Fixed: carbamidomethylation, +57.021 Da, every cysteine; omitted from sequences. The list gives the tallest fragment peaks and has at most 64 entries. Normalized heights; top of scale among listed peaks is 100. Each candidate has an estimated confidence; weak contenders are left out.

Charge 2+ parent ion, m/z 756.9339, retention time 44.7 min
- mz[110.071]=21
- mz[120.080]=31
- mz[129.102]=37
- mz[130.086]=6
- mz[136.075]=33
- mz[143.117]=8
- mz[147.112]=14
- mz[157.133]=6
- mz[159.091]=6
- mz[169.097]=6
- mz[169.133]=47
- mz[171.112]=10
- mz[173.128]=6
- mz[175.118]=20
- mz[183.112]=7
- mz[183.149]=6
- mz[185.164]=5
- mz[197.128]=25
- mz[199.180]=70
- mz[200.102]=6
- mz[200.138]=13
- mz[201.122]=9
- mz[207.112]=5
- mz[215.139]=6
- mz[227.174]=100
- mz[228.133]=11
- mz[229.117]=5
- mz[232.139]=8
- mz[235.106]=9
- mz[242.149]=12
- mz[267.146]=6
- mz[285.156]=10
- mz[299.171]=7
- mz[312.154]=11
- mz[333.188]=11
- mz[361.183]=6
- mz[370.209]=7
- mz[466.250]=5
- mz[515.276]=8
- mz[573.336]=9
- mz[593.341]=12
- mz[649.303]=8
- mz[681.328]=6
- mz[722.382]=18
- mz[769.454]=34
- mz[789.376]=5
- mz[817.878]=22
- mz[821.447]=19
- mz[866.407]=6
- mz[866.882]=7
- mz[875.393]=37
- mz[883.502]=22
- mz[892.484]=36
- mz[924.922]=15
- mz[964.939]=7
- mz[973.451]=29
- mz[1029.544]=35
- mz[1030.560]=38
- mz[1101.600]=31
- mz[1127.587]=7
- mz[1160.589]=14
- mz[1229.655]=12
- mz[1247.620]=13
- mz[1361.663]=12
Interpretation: LGIQAFNPVLVEGR, probability 99%
PTMs: none; Monoisotopic mass: 1511.8460 Da; Cleavages seen: 10 of 13; Observed mass: 1511.853 Da; Order not fixed by the main ion series: L1-G2, P8-V9, L10-V11
Peak identities: 1030.560 is y9+; 769.454 is y7+; 1101.600 is y10+; 120.080 is imm. F; 883.502 is y8+; 175.118 is y1+; 1229.655 is y11+; 171.112 is b2+; 573.336 is y5+; 232.139 is y2+; 143.117 is a2+; 299.171 is int GIQ; 370.209 is int GIQA; 361.183 is y3+
Looks chimeric with: ILVPVDGSENSMHAVEFIASR (3+), giving 227.174 is b2+; 333.188 is y3+; 593.341 is y5+; 722.382 is y6+; 821.447 is y7+; 892.484 is y8+; 1029.544 is y9+; 1160.589 is y10+; 1247.620 is y11+; 1361.663 is y12+

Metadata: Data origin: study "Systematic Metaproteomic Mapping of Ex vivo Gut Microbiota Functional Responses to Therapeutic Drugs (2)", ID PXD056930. Conditions of this sample: organism: human gut metagenome; material: feces (ex vivo cultured gut microbiota). Enzyme: trypsin. The fragmentation method was HCD, and the measurements were made on Orbitrap Exploris 480.